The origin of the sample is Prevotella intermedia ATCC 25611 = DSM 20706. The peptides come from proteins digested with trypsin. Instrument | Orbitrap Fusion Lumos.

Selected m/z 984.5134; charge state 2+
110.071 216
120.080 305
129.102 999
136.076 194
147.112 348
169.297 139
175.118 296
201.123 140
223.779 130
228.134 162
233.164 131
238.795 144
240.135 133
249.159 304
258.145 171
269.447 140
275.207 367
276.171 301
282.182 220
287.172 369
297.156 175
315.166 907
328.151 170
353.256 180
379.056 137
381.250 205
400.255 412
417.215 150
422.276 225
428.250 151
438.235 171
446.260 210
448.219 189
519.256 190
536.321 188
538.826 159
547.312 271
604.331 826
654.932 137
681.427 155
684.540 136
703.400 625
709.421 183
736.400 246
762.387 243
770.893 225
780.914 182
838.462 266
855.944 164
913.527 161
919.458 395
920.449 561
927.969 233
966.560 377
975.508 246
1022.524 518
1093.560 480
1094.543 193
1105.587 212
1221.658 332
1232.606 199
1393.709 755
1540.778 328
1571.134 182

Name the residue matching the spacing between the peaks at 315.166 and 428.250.
Observed 113.084, residue mass 113.084, matched to leucine or isoleucine (L/I).

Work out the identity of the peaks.
129.102: y1-H2O, 315.166: b4, 1393.709: y13, 1022.524: y9, 1093.560: y10, 400.255: a5, 919.458: y18-NH3²⁺, 287.172: a4, 275.207: y2, 147.112: y1, 1221.658: y11, 1540.778: y14, 120.080: immonium F, 276.171: internal FK, 736.400: y6, 975.508: parent-H2O²⁺, 927.969: y18²⁺, 422.276: y3, 770.893: y14²⁺, 519.256: internal ENFK, 448.219: internal FGDK, 536.321: y4, 297.156: b4-H2O, 258.145: b3, 438.235: b9²⁺, 855.944: y16²⁺, 228.134: internal GGI, 428.250: b5, 201.123: b2, 240.135: b3-H2O

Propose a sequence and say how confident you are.
ISGGIFGDKASAQAENFKK [almost certain, 99%]

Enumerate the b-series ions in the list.
b2, b3, b4, b5 and b9.

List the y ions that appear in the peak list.
y1, y2, y3, y4, y6, y9, y10, y11, y13, y14, y16 and y18.

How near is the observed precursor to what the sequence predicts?
Calculation gives m/z 984.5129, hence an error of +0.5 ppm.